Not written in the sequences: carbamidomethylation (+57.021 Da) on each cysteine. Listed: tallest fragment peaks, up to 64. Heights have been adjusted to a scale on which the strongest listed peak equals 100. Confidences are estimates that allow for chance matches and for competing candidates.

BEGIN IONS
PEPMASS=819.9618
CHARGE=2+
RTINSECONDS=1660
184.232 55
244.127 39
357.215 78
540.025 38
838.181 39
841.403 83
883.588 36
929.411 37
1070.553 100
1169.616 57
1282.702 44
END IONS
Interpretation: GSVLIVTKPDQTQPR
Probability: 0.90
Close rivals: none
Theoretical neutral mass: 1637.9101 Da; Precursor mass error: -0.6 ppm; Protein: PhoD-like phosphatase domain-containing protein (ASPBRDRAFT_54107, A0A1L9UR14); Position in protein: 47-61; Protein's organism: Aspergillus brasiliensis; Measured neutral mass: 1637.909 Da
Fragment matches:
m/z 244.13: b3
m/z 357.22: b4
m/z 841.40: y7
m/z 1070.55: y9
m/z 1169.62: y10
m/z 1282.70: y11

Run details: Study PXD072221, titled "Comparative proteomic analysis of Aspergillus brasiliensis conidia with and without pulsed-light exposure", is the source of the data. Sample from Aspergillus brasiliensis CBS 101740. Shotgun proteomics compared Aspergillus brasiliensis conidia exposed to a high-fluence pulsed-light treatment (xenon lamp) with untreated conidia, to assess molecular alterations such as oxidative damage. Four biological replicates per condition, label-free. Recorded for this sample: strain: CBS 101740; material: conidia; treatment: pulsed light; dose: 1.24 J/cm2. Proteolytic enzyme: trypsin. The spectra were recorded on Q Exactive HF.